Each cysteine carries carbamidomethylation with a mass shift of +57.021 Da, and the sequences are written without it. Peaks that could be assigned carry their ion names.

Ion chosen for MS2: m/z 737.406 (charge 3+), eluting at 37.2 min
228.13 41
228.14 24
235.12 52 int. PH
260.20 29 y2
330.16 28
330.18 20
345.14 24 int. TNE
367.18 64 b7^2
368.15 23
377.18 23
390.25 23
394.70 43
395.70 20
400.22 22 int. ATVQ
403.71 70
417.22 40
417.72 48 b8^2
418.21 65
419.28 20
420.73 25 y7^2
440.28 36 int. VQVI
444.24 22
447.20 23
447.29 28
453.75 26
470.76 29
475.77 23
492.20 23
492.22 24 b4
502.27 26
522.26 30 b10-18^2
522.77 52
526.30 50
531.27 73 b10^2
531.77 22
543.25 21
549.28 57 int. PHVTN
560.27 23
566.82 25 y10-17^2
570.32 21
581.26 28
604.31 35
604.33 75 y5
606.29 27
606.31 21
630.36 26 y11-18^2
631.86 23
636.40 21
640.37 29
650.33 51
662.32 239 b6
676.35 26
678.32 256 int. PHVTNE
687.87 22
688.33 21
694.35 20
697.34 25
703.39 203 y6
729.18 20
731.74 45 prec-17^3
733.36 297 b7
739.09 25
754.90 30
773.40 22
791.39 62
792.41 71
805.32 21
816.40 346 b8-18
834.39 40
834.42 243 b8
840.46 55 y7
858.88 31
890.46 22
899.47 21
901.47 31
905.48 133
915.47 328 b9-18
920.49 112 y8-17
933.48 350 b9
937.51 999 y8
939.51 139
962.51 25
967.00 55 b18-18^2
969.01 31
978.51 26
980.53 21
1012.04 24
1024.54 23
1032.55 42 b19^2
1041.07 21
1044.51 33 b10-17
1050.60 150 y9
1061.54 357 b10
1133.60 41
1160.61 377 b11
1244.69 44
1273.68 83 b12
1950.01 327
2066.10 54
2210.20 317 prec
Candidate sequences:
  RGDYLGATVQVIPHVTNEIK	0.99
PTMs: none
Chemical formula: C98H160N28O30
Theoretical neutral mass: 2209.1855 Da
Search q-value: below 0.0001
Species: Caulobacter vibrioides
Order taken from the database: R1-Y4, L5-G6, T16-E18

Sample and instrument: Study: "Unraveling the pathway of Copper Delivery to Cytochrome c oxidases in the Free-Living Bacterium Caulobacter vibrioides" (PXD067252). The sample was obtained from Caulobacter vibrioides NA1000. Sample details: strain: NA1000; material: whole cells. Proteins were digested with trypsin. These spectra were measured on timsTOF Pro.